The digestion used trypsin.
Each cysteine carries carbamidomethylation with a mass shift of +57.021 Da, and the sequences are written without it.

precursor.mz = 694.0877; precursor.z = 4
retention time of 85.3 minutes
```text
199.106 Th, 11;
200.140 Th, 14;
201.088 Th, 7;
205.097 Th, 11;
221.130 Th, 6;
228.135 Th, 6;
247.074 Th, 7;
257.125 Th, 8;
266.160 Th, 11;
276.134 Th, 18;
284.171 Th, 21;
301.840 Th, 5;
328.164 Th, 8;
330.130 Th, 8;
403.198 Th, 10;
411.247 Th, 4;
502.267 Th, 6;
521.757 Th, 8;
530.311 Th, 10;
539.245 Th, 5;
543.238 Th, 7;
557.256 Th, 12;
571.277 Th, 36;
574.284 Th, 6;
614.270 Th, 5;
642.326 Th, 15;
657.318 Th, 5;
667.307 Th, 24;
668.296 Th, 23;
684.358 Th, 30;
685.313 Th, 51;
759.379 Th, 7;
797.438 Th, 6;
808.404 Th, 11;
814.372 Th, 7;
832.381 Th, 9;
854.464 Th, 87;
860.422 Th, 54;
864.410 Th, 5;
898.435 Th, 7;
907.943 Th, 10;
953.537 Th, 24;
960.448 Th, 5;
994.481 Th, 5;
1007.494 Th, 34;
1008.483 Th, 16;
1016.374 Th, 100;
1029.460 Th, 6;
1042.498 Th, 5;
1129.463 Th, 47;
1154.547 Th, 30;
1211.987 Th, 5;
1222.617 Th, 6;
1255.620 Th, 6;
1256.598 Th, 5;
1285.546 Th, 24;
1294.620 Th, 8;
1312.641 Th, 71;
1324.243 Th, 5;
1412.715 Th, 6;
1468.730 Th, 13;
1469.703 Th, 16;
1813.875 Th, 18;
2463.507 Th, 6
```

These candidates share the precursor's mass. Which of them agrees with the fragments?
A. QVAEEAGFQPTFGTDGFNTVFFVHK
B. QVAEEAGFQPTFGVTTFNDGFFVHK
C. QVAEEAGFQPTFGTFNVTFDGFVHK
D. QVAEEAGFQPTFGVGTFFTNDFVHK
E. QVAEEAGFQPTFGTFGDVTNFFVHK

D
Ion matches (b and y): 10 for A, 11 for B, 10 for C, 16 for D and 10 for E.

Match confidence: firm, 99%
Ion assignments: y11 = 1312.641, y7 = 860.422, b7 = 685.313, y8 = 1007.494, y9 = 1154.547, b7-H2O = 667.307, b7-NH3 = 668.296, y2 = 284.171, y16 = 1813.875, FQ internal = 276.134, a2 = 200.140, y13 = 1468.730, b5 = 557.256, PT internal = 199.106, y14^2 = 808.404, GF internal = 205.097, y2-H2O = 266.160, y4 = 530.311, PTFG internal = 403.198, b8 = 832.381, y11-H2O = 1294.620, AEE internal = 330.130, y6 = 759.379, AE internal = 201.088, b8-H2O = 814.372, y16-H2O^2 = 898.435, b2 = 228.135, y10 = 1255.620, PTFGV internal = 502.267, b5-H2O = 539.245, a7 = 657.318, b9 = 960.448